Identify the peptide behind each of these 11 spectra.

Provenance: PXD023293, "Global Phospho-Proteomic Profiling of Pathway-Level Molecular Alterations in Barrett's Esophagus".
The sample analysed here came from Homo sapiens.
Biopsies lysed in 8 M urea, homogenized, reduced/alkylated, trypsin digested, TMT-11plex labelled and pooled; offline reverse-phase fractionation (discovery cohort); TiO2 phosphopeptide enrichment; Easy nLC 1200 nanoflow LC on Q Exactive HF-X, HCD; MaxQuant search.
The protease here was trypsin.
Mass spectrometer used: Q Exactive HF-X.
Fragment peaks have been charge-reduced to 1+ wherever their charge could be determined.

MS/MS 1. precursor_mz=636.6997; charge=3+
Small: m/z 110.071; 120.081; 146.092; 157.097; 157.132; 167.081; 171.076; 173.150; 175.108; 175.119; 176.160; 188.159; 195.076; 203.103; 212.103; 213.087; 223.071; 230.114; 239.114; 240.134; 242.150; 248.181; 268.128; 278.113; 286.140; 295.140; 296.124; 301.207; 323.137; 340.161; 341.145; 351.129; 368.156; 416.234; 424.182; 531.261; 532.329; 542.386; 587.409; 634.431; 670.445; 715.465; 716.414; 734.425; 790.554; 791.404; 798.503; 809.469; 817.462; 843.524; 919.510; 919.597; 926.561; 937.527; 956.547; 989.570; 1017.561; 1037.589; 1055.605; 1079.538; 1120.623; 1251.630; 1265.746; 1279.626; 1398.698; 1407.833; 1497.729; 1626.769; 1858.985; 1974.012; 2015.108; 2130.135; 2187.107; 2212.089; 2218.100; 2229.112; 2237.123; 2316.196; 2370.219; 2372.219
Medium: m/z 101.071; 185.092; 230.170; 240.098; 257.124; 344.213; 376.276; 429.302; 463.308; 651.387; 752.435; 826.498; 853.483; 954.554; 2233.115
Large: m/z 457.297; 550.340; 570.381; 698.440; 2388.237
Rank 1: (+229.16)-NLLQQQTTTTSSK(+229.16)
Chance of being right: 0.99
From protein: Keratin, type II cytoskeletal 4 (KRT4, P19013); Position in protein: 170-182; Order not fixed by the main ion series: none
Fragment assignments: 101.071: Q immonium, 175.108: int TT-CO, 185.092: int TT-H2O, 203.103: int TT, 212.103: int QT-H2O, 230.114: int QT, 230.170: intact tag, 242.150: int LQ, 257.124: int QQ, 344.213: b1, 376.276: y1, 429.302: a2, 457.297: b2, 463.308: y2, 532.329: y3-H2O, 542.386: a3, 550.340: y3, 570.381: b3, 651.387: y4, 670.445: a4, 698.440: b4, 734.425: y5-H2O, 752.435: y5, 798.503: a5, 809.469: b5-NH3, 826.498: b5, 853.483: y6, 926.561: a6, 937.527: b6-NH3, 954.554: b6, 1037.589: b7-H2O, 1055.605: b7

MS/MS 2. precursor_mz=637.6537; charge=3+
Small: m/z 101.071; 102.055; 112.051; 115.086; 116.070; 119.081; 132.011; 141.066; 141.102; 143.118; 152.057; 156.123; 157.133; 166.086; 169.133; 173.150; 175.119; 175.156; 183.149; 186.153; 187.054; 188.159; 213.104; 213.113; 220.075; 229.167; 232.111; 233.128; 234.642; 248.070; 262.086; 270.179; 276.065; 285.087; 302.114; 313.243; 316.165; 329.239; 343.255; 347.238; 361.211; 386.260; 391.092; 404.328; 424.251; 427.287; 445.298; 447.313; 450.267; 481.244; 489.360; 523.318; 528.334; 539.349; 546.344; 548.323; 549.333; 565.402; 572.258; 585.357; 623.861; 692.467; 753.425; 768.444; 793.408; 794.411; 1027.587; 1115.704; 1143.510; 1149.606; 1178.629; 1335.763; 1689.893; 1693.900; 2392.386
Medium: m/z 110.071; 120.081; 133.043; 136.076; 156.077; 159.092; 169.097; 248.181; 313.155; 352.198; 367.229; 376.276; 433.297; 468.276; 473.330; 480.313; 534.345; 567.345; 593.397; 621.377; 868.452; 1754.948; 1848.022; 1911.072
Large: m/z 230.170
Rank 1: (+229.16)-HTVWDC(+57.02)DFSTGK(+229.16)
Chance of being right: 0.99
From protein: Acetyl-coenzyme A synthetase 2-like, mitochondrial (ACSS1, Q9NUB1); Position in protein: 88-99; Order not fixed by the main ion series: C6-D7
Fragment assignments: 110.071: H immonium, 120.081: F immonium, 133.043: C(cam) immonium, 159.092: W immonium, 230.170: intact tag, 234.642: b2^2+, 367.229: b1, 376.276: y1, 391.092: int DC(+57.02)D, 433.297: y2, 450.267: b2-H2O, 468.276: b2, 534.345: y3, 539.349: a3, 549.333: b3-H2O, 567.345: b3, 572.258: b7^2+, 621.377: y4, 753.425: b4, 768.444: y5, 868.452: b5, 1143.510: b7

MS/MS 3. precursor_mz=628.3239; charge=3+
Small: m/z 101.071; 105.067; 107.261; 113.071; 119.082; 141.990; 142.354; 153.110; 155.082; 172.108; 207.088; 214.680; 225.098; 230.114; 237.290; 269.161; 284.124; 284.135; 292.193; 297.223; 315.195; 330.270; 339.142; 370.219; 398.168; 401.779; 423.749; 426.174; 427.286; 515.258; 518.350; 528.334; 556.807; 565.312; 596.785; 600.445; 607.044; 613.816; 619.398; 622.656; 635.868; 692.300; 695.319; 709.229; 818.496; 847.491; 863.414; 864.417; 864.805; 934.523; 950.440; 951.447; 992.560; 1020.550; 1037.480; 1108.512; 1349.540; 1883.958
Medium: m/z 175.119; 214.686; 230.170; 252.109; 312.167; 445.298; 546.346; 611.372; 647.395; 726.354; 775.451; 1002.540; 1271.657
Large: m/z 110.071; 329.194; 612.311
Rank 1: K(+229.16)STTQASSHNPGEPGR
Chance of being right: 0.90
Other contenders: (+229.16)-KSTTQASSHNPGEPGR 0.05
Positional isomers that this scan does not fully resolve.
From protein: Specifically androgen-regulated gene protein (SARG, Q9BW04); Position in protein: 148-163; Order not fixed by the main ion series: K1-S2, G12-E13, P14-G15
Fragment assignments, taking the likeliest candidate: 101.071: Q immonium, 110.071: H immonium, 155.082: int PG, 175.119: y1, 207.088: int SH-H2O, 225.098: int SH, 230.114: int TQ, 230.170: intact tag, 252.109: int HN, 284.124: int PGE, 312.167: y3-NH3, 315.195: b4-H2O^2+, 329.194: y3, 330.270: a1, 339.142: int SHN, 398.168: int NPGE, 423.749: b6^2+, 426.174: int SSHN, 427.286: b2-H2O, 445.298: b2, 515.258: y5, 518.350: a3, 528.334: b3-H2O, 546.346: b3, 612.311: y6, 619.398: a4, 622.656: p-NH3^3+, 647.395: b4, 726.354: y7, 775.451: b5, 863.414: y8, 950.440: y9, 951.447: y9 iso1, 992.560: a8, 1002.540: b8-H2O, 1020.550: b8, 1037.480: y10, 1108.512: y11, 1271.657: b10

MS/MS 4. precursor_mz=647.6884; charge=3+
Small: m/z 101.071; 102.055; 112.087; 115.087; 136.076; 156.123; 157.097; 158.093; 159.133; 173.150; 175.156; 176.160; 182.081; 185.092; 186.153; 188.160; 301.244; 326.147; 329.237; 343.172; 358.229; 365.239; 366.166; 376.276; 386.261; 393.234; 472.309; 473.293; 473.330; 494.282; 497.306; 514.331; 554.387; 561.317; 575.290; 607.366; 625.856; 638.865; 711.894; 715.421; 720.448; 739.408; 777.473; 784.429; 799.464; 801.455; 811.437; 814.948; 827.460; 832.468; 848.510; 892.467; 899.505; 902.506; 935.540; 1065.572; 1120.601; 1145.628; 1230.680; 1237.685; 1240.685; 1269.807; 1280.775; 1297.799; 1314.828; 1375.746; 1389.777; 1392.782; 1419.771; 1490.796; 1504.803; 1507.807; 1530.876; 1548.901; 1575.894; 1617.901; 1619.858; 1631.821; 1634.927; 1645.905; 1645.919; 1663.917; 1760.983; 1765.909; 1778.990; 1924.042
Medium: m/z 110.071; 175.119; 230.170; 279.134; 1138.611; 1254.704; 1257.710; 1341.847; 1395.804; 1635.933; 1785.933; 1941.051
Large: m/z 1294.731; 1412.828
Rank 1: (+229.16)-QRPSEIK(+229.16)DYSPY
Chance of being right: 0.99
From protein: Keratin, type I cytoskeletal 16 (KRT16, P08779); Position in protein: 156-167; Order not fixed by the main ion series: P3-E5, I6-K7
Fragment assignments: 101.071: Q immonium, 102.055: E immonium, 112.087: R-NH3 immonium, 136.076: Y immonium, 182.081: y1, 230.170: intact tag, 279.134: y2, 358.229: b1, 366.166: y3, 497.306: b2-NH3, 514.331: b2, 715.421: int EIK(+229.16)D, 799.464: a5, 827.460: b5, 899.505: int PSEIK(+229.16)D, 1269.807: a7, 1280.775: b7-NH3, 1297.799: b7, 1395.804: b8-NH3, 1412.828: b8, 1575.894: b9, 1645.905: b10-NH3, 1941.051: p

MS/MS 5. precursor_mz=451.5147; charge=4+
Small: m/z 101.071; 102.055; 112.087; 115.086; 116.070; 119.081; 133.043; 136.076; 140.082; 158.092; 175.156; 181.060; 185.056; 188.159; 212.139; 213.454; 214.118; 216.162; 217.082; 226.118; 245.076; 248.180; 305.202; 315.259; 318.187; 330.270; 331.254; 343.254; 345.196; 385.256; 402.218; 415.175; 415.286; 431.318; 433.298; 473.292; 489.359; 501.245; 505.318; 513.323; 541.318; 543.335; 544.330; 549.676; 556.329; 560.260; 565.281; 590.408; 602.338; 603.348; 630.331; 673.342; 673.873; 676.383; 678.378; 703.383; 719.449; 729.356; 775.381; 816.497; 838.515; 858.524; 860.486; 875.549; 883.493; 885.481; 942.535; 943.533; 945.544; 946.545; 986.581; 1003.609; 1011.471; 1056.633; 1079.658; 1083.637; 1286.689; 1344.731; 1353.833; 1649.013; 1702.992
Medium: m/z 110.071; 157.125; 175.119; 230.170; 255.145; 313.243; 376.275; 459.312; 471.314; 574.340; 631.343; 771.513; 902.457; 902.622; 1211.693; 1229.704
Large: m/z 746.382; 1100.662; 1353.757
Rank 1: TK(+229.16)DEPQRETLK(+229.16)
Chance of being right: 0.99
From protein: CD9 antigen (CD9, P21926); Position in protein: 134-144; Order not fixed by the main ion series: T1-K2
Fragment assignments: 101.071: Q immonium, 102.055: E immonium, 112.087: R-NH3 immonium, 230.170: intact tag, 376.275: y1, 431.318: a2, 459.312: b2, 489.359: y2, 556.329: b3-H2O, 574.340: b3, 590.408: y3, 602.338: int K(+229.16)DE, 703.383: b4, 719.449: y4, 858.524: y5-NH3, 875.549: y5, 986.581: y6-NH3, 1003.609: y6, 1083.637: y7-NH3, 1100.662: y7, 1211.693: y8-H2O, 1229.704: y8, 1344.731: y9

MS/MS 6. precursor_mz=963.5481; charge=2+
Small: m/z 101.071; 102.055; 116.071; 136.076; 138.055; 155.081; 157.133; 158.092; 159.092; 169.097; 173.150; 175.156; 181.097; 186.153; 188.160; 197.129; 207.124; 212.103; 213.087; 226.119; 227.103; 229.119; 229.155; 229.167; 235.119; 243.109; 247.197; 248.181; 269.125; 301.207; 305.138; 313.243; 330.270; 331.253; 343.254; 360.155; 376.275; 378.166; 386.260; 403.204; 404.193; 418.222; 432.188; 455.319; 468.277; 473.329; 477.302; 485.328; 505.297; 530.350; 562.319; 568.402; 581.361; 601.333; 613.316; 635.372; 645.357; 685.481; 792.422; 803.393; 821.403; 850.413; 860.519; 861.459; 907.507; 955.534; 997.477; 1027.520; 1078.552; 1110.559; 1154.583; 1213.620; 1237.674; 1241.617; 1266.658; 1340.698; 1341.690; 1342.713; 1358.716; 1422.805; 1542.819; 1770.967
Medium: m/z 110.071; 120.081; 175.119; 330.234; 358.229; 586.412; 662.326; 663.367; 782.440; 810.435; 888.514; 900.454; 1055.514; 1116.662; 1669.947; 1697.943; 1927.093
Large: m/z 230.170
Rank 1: (+229.16)-QFGTFPGNYVK(+229.16)PL
Chance of being right: 0.99
From protein: Sorbin and SH3 domain-containing protein 1 (SORBS1, Q9BX66); Position in protein: 1278-1290; Order not fixed by the main ion series: P6-N8, P12-L13
Fragment assignments: 101.071: Q immonium, 120.081: F immonium, 136.076: Y immonium, 229.155: y2, 230.170: intact tag, 269.125: int PGN, 330.234: a1, 358.229: b1, 432.188: int PGNY, 477.302: a2, 505.297: b2, 562.319: b3, 568.402: y3-H2O, 586.412: y3, 635.372: a4, 645.357: b4-H2O, 663.367: b4, 685.481: y4, 782.440: a5, 792.422: b5-H2O, 810.435: b5, 888.514: int PGNYVK(+229.16), 1078.552: b8, 1116.662: y8, 1213.620: a9, 1241.617: b9, 1669.947: a11, 1697.943: b11

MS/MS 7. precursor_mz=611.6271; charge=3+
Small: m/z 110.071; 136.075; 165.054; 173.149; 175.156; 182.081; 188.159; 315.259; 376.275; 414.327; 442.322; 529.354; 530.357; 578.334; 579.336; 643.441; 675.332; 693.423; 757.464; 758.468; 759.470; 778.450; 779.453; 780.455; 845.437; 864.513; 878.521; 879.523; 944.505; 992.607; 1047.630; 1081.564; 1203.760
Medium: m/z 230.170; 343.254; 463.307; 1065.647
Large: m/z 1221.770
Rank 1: (+229.16)-GMQELGVHPDQETY
Chance of being right: 0.90
From protein: Leucine-rich PPR motif-containing protein, mitochondrial (LRPPRC, P42704); Position in protein: 464-477; Order not fixed by the main ion series: G1-E4, L5-G6, P9-T13
Fragment assignments: 110.071: H immonium, 136.075: Y immonium, 182.081: y1, 230.170: intact tag, 675.332: b4, 845.437: b6, 944.505: b7, 1081.564: b8

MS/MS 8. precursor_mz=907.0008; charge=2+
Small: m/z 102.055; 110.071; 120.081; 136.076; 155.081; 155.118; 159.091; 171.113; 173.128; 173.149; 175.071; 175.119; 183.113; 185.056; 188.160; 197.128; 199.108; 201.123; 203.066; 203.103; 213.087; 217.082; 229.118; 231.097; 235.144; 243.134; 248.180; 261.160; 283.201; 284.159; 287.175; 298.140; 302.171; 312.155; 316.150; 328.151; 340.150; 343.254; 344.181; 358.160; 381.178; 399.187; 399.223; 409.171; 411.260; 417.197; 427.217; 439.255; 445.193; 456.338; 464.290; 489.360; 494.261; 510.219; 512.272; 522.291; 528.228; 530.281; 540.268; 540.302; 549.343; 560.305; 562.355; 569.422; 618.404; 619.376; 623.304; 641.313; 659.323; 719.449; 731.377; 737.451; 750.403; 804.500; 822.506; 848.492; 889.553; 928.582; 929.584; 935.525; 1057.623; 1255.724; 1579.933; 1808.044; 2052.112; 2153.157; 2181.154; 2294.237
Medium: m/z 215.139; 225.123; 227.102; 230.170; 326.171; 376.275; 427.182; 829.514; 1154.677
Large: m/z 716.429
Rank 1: ELDSITPEVLPGWK(+229.16)
Chance of being right: 0.99
From protein: MICOS complex subunit MIC60 (IMMT, Q16891); Position in protein: 372-385; Order not fixed by the main ion series: E1-L2
Fragment assignments: 102.055: a1, 155.081: int PG, 159.091: W immonium, 171.113: int TP-CO, 173.128: int SI-CO, 175.071: int DS-CO, 183.113: int SI-H2O, 185.056: int DS-H2O, 199.108: int TP, 201.123: int SI, 203.066: int DS, 215.139: a2, 225.123: b2-H2O, 227.102: int PE, 229.118: int LD, 230.170: intact tag, 243.134: b2, 284.159: int SIT-H2O, 298.140: int LDS-H2O, 302.171: int SIT, 316.150: int LDS, 326.171: int PEV, 328.151: int TPE, 340.150: b3-H2O, 358.160: b3, 376.275: y1, 399.223: int SITP, 417.197: a4, 427.182: b4-H2O, 427.217: int TPEV, 439.255: int PEVL, 445.193: b4, 540.268: b5-H2O, 562.355: y2, 619.376: y3, 641.313: b6-H2O, 659.323: b6, 716.429: y4, 829.514: y5, 928.582: y6, 929.584: y6 iso1, 1057.623: y7, 1154.677: y8, 1255.724: y9

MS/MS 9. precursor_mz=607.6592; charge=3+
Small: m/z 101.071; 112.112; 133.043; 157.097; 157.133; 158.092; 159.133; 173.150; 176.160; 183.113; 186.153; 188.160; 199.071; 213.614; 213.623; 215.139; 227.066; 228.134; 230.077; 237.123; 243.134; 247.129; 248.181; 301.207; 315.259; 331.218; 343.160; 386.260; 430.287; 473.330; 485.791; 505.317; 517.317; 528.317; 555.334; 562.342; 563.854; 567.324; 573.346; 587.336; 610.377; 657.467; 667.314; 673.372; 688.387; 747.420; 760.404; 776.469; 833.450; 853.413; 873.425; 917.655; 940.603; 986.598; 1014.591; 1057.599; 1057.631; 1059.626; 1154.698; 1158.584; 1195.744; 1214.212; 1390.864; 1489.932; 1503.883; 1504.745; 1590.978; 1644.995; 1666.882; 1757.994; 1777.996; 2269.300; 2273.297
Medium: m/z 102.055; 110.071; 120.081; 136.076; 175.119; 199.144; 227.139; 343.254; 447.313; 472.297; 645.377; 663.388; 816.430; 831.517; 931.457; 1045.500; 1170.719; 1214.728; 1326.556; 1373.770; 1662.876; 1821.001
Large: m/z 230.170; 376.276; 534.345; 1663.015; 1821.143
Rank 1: (+229.16)-IETNEN(+0.98)NLESAK(+229.16)
Chance of being right: 0.98
From protein: Cytoskeleton-associated protein 4 (CKAP4, Q07065); Position in protein: 567-578; Order not fixed by the main ion series: N4-E5
Fragment assignments: 102.055: E immonium, 230.170: intact tag, 315.259: a1, 343.160: int N(+0.98)NL, 343.254: b1, 376.276: y1, 430.287: y2-NH3, 447.313: y2, 472.297: b2, 517.317: y3-NH3, 534.345: y3, 555.334: b3-H2O, 573.346: b3, 645.377: y4-H2O, 663.388: y4, 776.469: y5, 816.430: b5, 931.457: b6, 1045.500: b7, 1158.584: b8

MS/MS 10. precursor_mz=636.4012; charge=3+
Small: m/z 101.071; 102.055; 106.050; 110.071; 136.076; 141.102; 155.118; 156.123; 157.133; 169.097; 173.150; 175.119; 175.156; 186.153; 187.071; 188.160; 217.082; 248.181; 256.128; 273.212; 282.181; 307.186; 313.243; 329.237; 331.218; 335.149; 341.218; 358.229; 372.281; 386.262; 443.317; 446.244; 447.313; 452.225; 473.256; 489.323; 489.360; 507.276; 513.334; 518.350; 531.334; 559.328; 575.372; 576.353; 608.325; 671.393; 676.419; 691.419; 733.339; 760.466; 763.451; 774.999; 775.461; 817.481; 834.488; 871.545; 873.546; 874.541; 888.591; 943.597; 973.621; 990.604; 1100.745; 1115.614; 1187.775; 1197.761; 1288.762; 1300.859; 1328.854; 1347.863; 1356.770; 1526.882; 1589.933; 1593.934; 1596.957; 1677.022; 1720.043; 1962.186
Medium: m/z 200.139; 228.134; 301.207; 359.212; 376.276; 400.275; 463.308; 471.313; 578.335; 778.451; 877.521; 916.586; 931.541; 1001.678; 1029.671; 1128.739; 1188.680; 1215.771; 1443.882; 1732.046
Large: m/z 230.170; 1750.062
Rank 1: (+229.16)-ESIK(+229.16)LVSIDSK(+229.16) as its M+1 isotope
Chance of being right: 0.99
Order not fixed by the main ion series: none
Fragment assignments: 102.055: E immonium, 230.170: intact tag, 331.218: a1, 359.212: b1, 376.276: y1, 446.244: b2, 463.308: y2, 531.334: a3, 559.328: b3, 578.335: y3, 691.419: y4, 778.451: y5, 877.521: y6, 888.591: a4, 916.586: b4, 990.604: y7, 1001.678: a5, 1029.671: b5, 1100.745: a6, 1128.739: b6, 1187.775: a7, 1197.761: b7-H2O, 1215.771: b7, 1300.859: a8, 1328.854: b8, 1347.863: y8, 1443.882: b9

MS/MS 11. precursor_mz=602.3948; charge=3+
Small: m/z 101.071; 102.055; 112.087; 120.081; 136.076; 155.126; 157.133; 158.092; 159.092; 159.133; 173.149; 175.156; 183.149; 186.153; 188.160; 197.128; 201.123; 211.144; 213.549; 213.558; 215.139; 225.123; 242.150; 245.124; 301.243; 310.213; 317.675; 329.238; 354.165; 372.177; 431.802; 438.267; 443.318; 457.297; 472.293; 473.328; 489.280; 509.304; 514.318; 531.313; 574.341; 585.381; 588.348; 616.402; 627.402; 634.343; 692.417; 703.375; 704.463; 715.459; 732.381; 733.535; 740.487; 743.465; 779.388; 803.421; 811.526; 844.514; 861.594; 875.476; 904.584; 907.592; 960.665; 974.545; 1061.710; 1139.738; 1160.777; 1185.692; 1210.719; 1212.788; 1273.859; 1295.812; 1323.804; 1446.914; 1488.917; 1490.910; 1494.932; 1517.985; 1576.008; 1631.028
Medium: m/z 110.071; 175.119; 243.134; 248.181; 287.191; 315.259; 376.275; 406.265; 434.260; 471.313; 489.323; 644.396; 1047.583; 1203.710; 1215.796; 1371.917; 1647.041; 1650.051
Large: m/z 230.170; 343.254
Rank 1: (+229.16)-GFPLVTVQK(+229.16)K(+229.16) as its M+1 isotope
Chance of being right: 0.99
From protein: Leucyl-cystinyl aminopeptidase (LNPEP, Q9UIQ6); Position in protein: 615-624; Order not fixed by the main ion series: none
Fragment assignments: 101.071: Q immonium, 120.081: F immonium, 230.170: intact tag, 287.191: b1, 376.275: y1, 406.265: a2, 434.260: b2, 531.313: b3, 616.402: a4, 644.396: b4, 733.535: y2, 743.465: b5, 844.514: b6, 861.594: y3, 960.665: y4, 1061.710: y5, 1160.777: y6, 1273.859: y7, 1517.985: y9